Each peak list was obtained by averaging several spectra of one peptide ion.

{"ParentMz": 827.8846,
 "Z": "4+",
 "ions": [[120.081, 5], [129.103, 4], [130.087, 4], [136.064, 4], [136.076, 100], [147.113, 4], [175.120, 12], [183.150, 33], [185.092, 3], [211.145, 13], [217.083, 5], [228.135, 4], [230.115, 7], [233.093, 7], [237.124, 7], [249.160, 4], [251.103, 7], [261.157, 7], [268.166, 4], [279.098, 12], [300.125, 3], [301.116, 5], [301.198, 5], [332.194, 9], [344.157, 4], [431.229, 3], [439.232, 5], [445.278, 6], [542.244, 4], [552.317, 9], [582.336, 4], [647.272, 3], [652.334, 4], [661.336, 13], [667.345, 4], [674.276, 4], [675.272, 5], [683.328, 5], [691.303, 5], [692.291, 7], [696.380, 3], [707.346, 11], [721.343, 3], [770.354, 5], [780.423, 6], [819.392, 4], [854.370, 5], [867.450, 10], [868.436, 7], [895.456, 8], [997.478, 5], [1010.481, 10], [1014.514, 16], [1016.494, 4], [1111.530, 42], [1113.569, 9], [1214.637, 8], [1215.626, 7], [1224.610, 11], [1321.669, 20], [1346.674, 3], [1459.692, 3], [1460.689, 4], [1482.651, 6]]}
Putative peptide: YDANNIYLATTYSETQN(deam)MTVFGNNHIANK
P(correct): 0.70
Lower-ranked matches: YDAN(deam)NIYLATTYSETQNMTVFGNNHIANK (prob. 0.15); YDANN(deam)IYLATTYSETQNMTVFGNNHIANK (prob. 0.10)
The doubt is over which residue is modified.
Ion assignments (best match):
120.081,imm(F)
129.103,y1-H2O
130.087,y1-NH3
136.076,imm(Y)
147.113,y1
217.083,int. SE
228.135,int. NI
230.115,int. TQ
233.093,int. MT
251.103,a2
261.157,y2
279.098,b2
301.116,int. DAN
332.194,y3
445.278,y4
582.336,y5
674.276,b6-NH3
691.303,b6
696.380,y6
854.370,b7
867.450,y8
997.478,y9-NH3
1014.514,y9
1113.569,y10
1214.637,y11
1215.626,y11 M+1
1460.689,y13

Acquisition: Organism(s): Escherichia coli. Fragmented by HCD.